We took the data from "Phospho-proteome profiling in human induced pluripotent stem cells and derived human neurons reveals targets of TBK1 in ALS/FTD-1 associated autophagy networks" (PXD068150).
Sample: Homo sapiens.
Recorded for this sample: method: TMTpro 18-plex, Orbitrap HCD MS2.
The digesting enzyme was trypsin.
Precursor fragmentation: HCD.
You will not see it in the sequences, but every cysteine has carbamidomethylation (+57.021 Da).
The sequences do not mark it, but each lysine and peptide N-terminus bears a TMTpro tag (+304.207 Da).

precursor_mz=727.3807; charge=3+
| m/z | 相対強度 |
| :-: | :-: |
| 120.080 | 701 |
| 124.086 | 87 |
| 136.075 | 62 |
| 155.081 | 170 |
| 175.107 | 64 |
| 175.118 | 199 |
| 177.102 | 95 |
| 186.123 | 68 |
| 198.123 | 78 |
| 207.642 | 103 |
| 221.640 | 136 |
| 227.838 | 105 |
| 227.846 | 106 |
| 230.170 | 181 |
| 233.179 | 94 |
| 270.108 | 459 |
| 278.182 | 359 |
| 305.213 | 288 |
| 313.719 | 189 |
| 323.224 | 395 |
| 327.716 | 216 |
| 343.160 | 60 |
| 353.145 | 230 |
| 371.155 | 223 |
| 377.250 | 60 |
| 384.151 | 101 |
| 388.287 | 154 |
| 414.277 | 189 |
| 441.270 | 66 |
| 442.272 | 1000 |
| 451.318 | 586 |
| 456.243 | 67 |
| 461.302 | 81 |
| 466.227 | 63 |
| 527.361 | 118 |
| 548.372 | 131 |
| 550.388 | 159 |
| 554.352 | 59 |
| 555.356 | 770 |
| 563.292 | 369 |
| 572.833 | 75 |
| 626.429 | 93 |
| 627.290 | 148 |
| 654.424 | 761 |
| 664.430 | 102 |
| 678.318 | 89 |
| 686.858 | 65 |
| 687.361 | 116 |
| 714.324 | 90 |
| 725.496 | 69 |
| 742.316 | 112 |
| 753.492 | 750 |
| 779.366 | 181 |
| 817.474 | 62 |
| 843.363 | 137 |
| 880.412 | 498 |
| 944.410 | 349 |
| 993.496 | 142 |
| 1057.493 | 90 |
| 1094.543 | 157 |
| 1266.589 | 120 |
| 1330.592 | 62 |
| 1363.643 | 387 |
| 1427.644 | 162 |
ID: HLVVPGDTITTDTGFM(ox)R 0.99
Mods: oxidation on M16; Chemical formula: C89[13C]7H155N23[15N]2O30S; Calculated monoisotopic mass: 2179.1268 Da; Matched intensity: 72%; Cleavages seen: 11 of 16; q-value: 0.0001; Protein: Exosome complex component RRP4 (EXOSC2, Q13868); Species: Homo sapiens; Order not shown by the fragments: G6-T8, T13-M16
Matched peaks:
- 442.272: b1
- 555.356: b2
- 654.424: b3
- 753.492: b4
- 120.080: imm F
- 880.412: y8-CH4SO
- 270.108: PGD internal
- 1363.643: y13-CH4SO
- 563.292: y5-CH4SO
- 278.182: b2^2
- 944.410: y8
- 305.213: whole tag
- 371.155: PGDT internal
- 327.716: b3^2
- 175.118: y1
- 414.277: a1
- 779.366: y7-CH4SO
- 155.081: PG internal
- 1427.644: y13
- 1094.543: y10-CH4SO
- 627.290: y5
- 993.496: y9-CH4SO
- 843.363: y7
- 221.640: b1^2
- 1266.589: y12-CH4SO
- 527.361: a2
- 742.316: y6
- 626.429: a3
- 714.324: y13^2
- 1057.493: y9
- 678.318: y6-CH4SO
- 725.496: a4
- 1330.592: y12
- 377.250: b4^2